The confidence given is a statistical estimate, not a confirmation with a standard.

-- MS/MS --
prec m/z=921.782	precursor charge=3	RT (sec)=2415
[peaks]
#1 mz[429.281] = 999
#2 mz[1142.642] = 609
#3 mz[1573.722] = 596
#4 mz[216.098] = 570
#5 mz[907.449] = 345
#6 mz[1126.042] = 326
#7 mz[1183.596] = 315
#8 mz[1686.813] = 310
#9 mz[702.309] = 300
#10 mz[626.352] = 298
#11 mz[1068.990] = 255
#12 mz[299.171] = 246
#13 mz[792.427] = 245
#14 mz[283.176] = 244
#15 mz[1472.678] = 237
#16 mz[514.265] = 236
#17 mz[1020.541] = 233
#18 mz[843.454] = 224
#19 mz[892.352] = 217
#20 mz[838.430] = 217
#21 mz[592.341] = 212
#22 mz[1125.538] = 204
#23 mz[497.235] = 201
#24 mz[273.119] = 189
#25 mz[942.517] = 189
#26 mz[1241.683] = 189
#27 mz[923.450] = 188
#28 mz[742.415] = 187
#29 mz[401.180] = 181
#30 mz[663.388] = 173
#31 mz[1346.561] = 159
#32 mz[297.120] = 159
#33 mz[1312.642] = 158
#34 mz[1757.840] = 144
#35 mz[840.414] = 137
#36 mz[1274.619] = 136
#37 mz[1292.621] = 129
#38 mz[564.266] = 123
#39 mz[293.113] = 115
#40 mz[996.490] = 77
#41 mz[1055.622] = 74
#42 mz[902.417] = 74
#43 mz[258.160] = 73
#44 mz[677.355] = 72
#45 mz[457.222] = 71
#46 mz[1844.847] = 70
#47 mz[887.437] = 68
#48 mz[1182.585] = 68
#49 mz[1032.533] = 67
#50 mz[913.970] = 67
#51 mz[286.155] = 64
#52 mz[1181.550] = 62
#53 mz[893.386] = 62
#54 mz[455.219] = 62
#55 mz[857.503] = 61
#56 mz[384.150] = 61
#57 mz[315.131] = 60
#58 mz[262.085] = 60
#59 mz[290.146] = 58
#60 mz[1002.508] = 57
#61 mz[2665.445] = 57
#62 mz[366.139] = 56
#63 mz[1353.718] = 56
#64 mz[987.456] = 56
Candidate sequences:
- SQGQLIYESAITC(+57.02)EYLDEAYPGKK	99%
Formula: C122H187N29O42S; Calculated mass: 2762.3109 Da; Organism: Homo sapiens; Observed mass: 2762.324 Da; Residues the ladder does not order: S1-Q2, P21-K24
Labelled peaks: 216.10 b2, 262.09 TC(+57.02) internal, 273.12 b3, 283.18 PGK internal, 293.11 YE internal, 299.17 GQL internal, 384.15 b4-NH3, 401.18 b4, 429.28 y4, 497.24 b5-NH3, 514.27 b5, 592.34 y5, 663.39 y6, 792.43 y7, 902.42 b8-NH3, 907.45 y8, 987.46 y17(2+), 1020.54 y9, 1068.99 y18(2+), 1125.54 y19(2+), 1126.04 y19(2+) isotope, 1183.60 y10, 1274.62 y22(2+), 1312.64 y11, 1472.68 y12, 1573.72 y13, 1686.81 y14, 1757.84 y15, 1844.85 y16

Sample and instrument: Material from Homo sapiens was analysed. Conditions of this sample: run type: fraction series; strain: Hep3B; material: cells; health: hepatocellular carcinoma; method: Q Exactive, data-dependent LC-MS/MS; fraction: fraction 4. Fragmentation method: HCD.